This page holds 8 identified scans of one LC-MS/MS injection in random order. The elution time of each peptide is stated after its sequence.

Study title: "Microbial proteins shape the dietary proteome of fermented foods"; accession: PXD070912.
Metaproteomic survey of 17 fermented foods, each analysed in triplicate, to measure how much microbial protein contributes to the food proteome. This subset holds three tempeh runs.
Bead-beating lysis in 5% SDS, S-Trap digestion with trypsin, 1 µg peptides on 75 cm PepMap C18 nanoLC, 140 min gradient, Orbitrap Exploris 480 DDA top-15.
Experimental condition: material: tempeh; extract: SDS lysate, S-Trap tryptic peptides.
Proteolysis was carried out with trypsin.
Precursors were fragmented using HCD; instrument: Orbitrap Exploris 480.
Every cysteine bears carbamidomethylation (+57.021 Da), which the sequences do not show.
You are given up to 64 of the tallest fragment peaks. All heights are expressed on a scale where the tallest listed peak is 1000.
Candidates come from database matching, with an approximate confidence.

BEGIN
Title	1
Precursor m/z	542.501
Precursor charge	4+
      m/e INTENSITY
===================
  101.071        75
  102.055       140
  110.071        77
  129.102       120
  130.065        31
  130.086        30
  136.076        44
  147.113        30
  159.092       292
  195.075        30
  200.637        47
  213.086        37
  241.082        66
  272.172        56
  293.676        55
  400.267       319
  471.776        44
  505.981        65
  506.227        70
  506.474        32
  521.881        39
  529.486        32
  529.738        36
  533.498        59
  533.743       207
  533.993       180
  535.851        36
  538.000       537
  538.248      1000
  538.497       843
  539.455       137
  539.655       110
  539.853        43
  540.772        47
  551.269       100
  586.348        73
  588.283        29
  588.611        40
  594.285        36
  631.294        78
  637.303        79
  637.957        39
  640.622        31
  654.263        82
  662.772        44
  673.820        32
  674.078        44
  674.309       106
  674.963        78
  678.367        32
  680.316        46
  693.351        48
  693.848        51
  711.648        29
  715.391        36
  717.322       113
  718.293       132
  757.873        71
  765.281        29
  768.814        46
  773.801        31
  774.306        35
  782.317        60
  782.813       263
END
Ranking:
#1 QEEEHEQREEQEWPRK, 99%
Fragment assignments:
101.071 → a1
102.055 → immonium E
110.071 → immonium H
129.102 → y1-H2O
130.086 → y1-NH3
147.113 → y1
159.092 → immonium W
200.637 → y3^2+
241.082 → b2-NH3
293.676 → y4^2+
400.267 → y3
538.000 → parent-H2O^4+
538.248 → parent-NH3^4+
538.497 → parent-NH3^4+ isotope
551.269 → y8^2+
586.348 → y4
594.285 → y13^3+
637.303 → y14^3+
654.263 → b10-NH3^2+
662.772 → b10^2+
674.309 → b15^3+
680.316 → y15^3+
693.351 → y10^2+
693.848 → y10^2+ isotope
715.391 → y5
718.293 → b11-NH3^2+
757.873 → y11^2+
765.281 → b6-NH3
782.317 → b12-H2O^2+
782.813 → b12-NH3^2+
Elution time: 32.8 minutes

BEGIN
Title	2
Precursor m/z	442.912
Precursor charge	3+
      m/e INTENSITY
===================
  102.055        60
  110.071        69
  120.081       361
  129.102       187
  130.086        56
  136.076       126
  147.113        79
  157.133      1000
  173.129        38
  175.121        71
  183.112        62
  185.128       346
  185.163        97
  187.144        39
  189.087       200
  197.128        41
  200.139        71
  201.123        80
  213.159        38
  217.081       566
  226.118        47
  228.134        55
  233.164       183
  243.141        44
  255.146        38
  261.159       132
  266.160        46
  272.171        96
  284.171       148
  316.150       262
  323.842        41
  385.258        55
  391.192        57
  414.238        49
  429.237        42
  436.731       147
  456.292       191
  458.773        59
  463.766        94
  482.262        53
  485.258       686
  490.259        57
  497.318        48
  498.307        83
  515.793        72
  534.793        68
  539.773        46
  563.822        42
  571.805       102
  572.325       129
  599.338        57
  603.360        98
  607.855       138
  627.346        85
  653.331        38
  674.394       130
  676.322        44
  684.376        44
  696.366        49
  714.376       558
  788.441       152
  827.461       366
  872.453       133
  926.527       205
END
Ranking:
#1 ALSEVISETLHK, 99%
Fragment assignments:
102.055 → immonium E
110.071 → immonium H
129.102 → y1-H2O
130.086 → y1-NH3
147.113 → y1
157.133 → a2
185.128 → b2
266.160 → y2-H2O
284.171 → y2
316.150 → internal-SEV
414.238 → y7^2+
463.766 → y8^2+
482.262 → b5-H2O
498.307 → y4
571.805 → y10^2+
627.346 → y5
696.366 → y6-H2O
714.376 → y6
827.461 → y7
926.527 → y8
Probably mixed in: LALNKNAFALPR (3+, m/z 443.27): y2 272.171, y3 385.258, y4 456.292, y5 603.360, y6 674.394, y7 788.441
Elution time: 62.7 minutes

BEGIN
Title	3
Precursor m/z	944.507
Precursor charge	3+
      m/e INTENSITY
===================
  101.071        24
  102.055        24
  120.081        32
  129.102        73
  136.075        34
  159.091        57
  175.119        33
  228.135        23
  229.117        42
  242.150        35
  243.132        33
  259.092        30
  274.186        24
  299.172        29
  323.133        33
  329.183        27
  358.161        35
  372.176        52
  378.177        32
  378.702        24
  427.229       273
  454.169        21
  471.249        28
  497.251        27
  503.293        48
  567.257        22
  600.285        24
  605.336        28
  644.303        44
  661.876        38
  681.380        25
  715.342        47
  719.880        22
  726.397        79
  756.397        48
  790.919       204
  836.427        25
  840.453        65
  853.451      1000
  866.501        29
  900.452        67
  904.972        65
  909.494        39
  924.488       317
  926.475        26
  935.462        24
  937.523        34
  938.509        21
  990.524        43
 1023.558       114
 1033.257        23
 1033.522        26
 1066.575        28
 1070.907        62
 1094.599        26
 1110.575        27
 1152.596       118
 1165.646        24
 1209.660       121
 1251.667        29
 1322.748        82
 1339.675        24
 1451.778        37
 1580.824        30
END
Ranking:
#1 AAVSWEAGKPLVIEEVEVAPPQAGEVR, 90%
Fragment assignments:
101.071 → immonium Q
102.055 → immonium E
159.091 → immonium W
175.119 → y1
229.117 → internal-EV
242.150 → b3
243.132 → internal-IE
259.092 → internal-EE
274.186 → y2
329.183 → b4
358.161 → internal-EEV
372.176 → internal-IEE
378.702 → y7^2+
427.229 → y8^2+
497.251 → b5-H2O
605.336 → b12^2+
644.303 → b6
661.876 → b13^2+
681.380 → internal-PLVIEE
715.342 → b7
726.397 → b14^2+
756.397 → y7
790.919 → b15^2+
836.427 → y8-NH3
840.453 → b16^2+
853.451 → y8
900.452 → b9
904.972 → b17^2+
924.488 → y9
1023.558 → y10
1094.599 → y21^2+
1152.596 → y11
1209.660 → b12
1251.667 → y12
1322.748 → b13
1451.778 → b14
1580.824 → b15
Elution time: 86.8 minutes

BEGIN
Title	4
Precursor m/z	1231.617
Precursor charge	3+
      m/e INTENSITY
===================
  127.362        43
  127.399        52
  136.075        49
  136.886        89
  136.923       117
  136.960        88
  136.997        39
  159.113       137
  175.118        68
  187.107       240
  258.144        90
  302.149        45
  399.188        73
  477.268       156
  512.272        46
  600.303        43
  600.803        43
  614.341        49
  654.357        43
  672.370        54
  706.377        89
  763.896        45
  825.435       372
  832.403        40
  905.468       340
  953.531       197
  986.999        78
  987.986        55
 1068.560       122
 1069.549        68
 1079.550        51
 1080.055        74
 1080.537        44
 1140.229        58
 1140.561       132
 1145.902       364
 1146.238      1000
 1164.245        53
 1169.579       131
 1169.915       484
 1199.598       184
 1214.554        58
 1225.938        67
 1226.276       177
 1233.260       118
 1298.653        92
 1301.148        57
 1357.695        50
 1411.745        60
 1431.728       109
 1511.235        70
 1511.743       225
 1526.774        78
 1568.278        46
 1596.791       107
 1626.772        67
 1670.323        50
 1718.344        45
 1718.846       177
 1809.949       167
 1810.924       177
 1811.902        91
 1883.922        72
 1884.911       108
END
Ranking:
#1 SVAPFGLCFNSNKINAYPSVDLVMDKPNGPVWR, 99%
Fragment assignments:
136.075 → immonium Y
159.113 → a2
175.118 → y1
187.107 → b2
258.144 → b3
302.149 → internal-PFG
399.188 → internal-PSVD
477.268 → y8^2+
512.272 → internal-PSVDL
600.303 → y10^2+
600.803 → y10^2+ isotope
614.341 → y5
654.357 → b7-H2O
672.370 → b7
706.377 → y12^2+
763.896 → y13^2+
825.435 → y7
832.403 → b8
905.468 → y16^2+
953.531 → y8
986.999 → y17^2+
1068.560 → y9
1079.550 → y19^2+
1080.055 → y19^2+ isotope
1145.902 → y30^3+
1146.238 → y30^3+ isotope
1169.579 → y31^3+
1169.915 → y31^3+ isotope
1199.598 → y10
1225.938 → parent-NH3^3+
1226.276 → parent-NH3^3+ isotope
1298.653 → y11
1357.695 → y24^2+
1411.745 → y12
1511.235 → y26^2+
1511.743 → y26^2+ isotope
1526.774 → y13
1718.344 → y30^2+
1718.846 → y30^2+ isotope
1809.949 → y16
1883.922 → b17
1884.911 → b17 isotope
Elution time: 100.2 minutes

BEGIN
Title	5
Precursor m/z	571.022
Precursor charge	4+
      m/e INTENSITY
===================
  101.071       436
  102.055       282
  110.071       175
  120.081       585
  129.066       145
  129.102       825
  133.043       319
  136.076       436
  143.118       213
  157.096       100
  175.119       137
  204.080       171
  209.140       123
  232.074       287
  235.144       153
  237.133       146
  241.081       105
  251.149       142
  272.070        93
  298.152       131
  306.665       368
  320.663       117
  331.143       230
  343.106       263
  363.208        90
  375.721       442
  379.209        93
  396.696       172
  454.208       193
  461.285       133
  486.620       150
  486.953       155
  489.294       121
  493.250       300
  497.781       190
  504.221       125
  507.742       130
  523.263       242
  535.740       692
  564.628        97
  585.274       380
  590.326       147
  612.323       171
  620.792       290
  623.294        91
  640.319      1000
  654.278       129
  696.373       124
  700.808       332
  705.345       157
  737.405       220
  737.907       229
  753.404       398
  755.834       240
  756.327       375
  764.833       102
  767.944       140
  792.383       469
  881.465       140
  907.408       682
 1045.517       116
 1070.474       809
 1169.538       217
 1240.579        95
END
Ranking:
#1 LHQNFIQCAVYDSDESKAR, 99%
Fragment assignments:
101.071 → immonium Q
102.055 → immonium E
110.071 → immonium H
120.081 → immonium F
133.043 → immonium C(cam)
136.076 → immonium Y
175.119 → y1
204.080 → internal-CA-CO
232.074 → internal-CA
251.149 → b2
320.663 → b5^2+
331.143 → internal-CAV
379.209 → b3
396.696 → y7^2+
454.208 → y8^2+
461.285 → y4
493.250 → b4
535.740 → y9^2+
585.274 → y10^2+
590.326 → y5
612.323 → a5
620.792 → y11^2+
623.294 → b5-NH3
640.319 → b5
700.808 → y12^2+
705.345 → y6
753.404 → b6
755.834 → y13-H2O^2+
756.327 → y13-NH3^2+
764.833 → y13^2+
792.383 → y7
881.465 → b7
907.408 → y8
1070.474 → y9
1169.538 → y10
1240.579 → y11
Elution time: 52.3 minutes

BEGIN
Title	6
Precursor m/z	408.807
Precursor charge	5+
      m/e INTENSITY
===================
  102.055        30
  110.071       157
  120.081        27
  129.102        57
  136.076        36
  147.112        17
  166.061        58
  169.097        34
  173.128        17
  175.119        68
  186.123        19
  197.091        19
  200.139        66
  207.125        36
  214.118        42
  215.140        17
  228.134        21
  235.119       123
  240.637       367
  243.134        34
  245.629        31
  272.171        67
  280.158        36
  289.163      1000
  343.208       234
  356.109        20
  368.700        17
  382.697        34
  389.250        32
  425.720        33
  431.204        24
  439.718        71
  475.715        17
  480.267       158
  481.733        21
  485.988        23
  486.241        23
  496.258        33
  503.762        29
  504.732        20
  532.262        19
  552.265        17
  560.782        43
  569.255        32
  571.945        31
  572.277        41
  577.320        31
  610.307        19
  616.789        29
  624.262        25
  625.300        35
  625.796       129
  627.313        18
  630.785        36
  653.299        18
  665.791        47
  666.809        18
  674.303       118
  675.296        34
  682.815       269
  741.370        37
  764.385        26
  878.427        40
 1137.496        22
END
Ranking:
#1 VNLERPMHLEEDPHAPR, 99%
Fragment assignments:
102.055 → immonium E
110.071 → immonium H
169.097 → internal-AP
175.119 → y1
186.123 → a2
197.091 → b2-NH3
200.139 → internal-NL-CO
207.125 → internal-PH-CO
214.118 → b2
215.140 → internal-LE-CO
228.134 → internal-NL
235.119 → internal-PH
240.637 → y4^2+
243.134 → internal-LE
272.171 → y2
289.163 → y5^2+
343.208 → y3
475.715 → y8^2+
480.267 → y4
532.262 → y9^2+
571.945 → y14^3+
572.277 → y14^3+ isotope
577.320 → y5
Elution time: 46.5 minutes

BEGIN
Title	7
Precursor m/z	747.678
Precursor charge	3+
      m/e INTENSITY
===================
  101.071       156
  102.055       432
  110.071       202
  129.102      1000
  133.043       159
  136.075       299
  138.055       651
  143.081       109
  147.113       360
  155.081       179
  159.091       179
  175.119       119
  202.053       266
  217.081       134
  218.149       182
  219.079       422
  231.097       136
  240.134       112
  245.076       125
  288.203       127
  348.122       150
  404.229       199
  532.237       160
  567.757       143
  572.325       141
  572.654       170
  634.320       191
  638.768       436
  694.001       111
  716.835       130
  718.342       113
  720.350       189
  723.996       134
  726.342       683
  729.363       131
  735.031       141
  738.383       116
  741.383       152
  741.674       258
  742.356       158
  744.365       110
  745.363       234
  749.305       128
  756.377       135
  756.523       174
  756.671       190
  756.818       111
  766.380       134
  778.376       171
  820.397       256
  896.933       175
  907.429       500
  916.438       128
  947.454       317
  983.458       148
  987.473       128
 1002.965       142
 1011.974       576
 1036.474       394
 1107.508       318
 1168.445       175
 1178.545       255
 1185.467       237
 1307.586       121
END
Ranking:
#1 AM[Oxidation]ETGKDGKEAAESWTEWAK, 99%
Fragment assignments:
102.055 → immonium E
129.102 → y1-H2O
147.113 → y1
155.081 → b2-CH4SO
159.091 → immonium W
218.149 → y2
219.079 → b2
348.122 → b3
404.229 → y3
532.237 → b10^2+
567.757 → b11^2+
634.320 → y5
718.342 → y12^2+
723.996 → y19^3+
726.342 → parent-CH4SO^3+
741.674 → parent-H2O^3+
749.305 → b7
820.397 → y6
896.933 → y16^2+
907.429 → y7
947.454 → y17^2+
1002.965 → y18-H2O^2+
1011.974 → y18^2+
1036.474 → y8
1107.508 → y9
1178.545 → y10
1307.586 → y11
Elution time: 53.1 minutes

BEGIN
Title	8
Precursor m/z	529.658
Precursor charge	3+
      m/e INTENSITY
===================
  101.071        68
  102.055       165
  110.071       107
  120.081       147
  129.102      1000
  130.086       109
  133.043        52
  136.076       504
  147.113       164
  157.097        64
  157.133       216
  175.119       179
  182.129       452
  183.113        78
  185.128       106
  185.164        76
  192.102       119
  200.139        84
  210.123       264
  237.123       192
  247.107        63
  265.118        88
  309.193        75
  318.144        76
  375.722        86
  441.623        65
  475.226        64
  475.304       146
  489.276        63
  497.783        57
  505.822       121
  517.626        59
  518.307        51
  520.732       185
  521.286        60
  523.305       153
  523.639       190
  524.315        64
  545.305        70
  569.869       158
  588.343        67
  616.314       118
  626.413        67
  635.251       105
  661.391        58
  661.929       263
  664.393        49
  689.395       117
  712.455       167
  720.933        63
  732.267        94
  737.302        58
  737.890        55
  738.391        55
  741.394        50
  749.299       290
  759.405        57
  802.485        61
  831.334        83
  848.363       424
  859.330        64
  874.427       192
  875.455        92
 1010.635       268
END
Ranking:
#1 YTAIKPLGDRVLIK, 99%
Fragment assignments:
129.102 → y1-H2O
130.086 → y1-NH3
136.076 → immonium Y
147.113 → y1
237.123 → a2
247.107 → b2-H2O
265.118 → b2
318.144 → b3-H2O
441.623 → y12^3+
475.304 → y13^3+
505.822 → y9^2+
569.869 → y10^2+
626.413 → y11^2+
661.929 → y12^2+
664.393 → b12^2+
712.455 → y13^2+
720.933 → b13^2+
1010.635 → y9
Elution time: 56.3 minutes